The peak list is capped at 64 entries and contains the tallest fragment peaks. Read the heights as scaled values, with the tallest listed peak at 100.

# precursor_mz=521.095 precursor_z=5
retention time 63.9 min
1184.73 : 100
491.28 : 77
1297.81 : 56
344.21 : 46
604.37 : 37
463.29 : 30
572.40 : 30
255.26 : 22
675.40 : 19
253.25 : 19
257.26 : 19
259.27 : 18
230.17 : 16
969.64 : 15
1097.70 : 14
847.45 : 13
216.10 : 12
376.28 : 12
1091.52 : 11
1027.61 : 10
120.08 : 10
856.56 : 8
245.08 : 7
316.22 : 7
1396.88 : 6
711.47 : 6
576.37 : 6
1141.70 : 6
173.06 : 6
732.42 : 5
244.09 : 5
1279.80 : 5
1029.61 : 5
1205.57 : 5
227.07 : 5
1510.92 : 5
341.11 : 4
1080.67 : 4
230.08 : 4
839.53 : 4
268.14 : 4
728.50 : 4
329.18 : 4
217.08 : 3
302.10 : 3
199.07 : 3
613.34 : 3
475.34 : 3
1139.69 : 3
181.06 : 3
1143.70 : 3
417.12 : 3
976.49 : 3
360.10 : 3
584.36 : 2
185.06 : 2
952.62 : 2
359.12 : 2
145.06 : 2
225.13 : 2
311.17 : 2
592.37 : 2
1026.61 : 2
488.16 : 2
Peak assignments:
376.28 → y1 +K(+229.16)
475.34 → y2 +V
572.40 → y3 +P
728.50 → y4 +R
856.56 → y5 +Q
969.64 → y6 +I
1097.70 → y7 +Q
1184.73 → y8 +S
1297.81 → y9 +I
1396.88 → y10 +V
1510.92 → y11 +N
344.21 → b1 +(+229.16)-N
491.28 → b2 +F
604.37 → b3 +L
675.40 → b4 +A
732.42 → b5 +G
847.45 → b6 +D
976.49 → b7 +E
1091.52 → b8 +D
1205.57 → b9 +N
711.47 → y4-NH3
839.53 → y5-NH3
952.62 → y6-NH3
1080.67 → y7-NH3
584.36 → y8-NH3++
1279.80 → y9-H2O
316.22 → a1
463.29 → a2
576.37 → a3
145.06 → int(GD-CO)
173.06 → int(GD)
216.10 → int(SQ)
217.08 → int(DE-CO)
227.07 → int(DE-H2O)
230.08 → int(DN)
244.09 → int(AGD)
245.08 → int(DE)
302.10 → int(GDE)
311.17 → int(ISQ-H2O)
329.18 → int(ISQ)
341.11 → int(EDN-H2O)
359.12 → int(EDN)
360.10 → int(DED)
417.12 → int(GDED)
120.08 → Imm-F
230.17 → tag ion
Candidates:
#1 (+229.16)-NFLAGDEDNVISQIQRPVK(+229.16) | 99%
Chemical formula: C109[13C]8H191N29[15N]2O35
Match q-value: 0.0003

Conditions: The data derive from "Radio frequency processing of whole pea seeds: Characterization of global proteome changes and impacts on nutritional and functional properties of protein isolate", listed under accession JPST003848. Sample origin: Lathyrus oleraceus subsp. oleraceus. The sample: material: seed protein isolate. enzyme=trypsin. The instrument in this experiment was Q Exactive.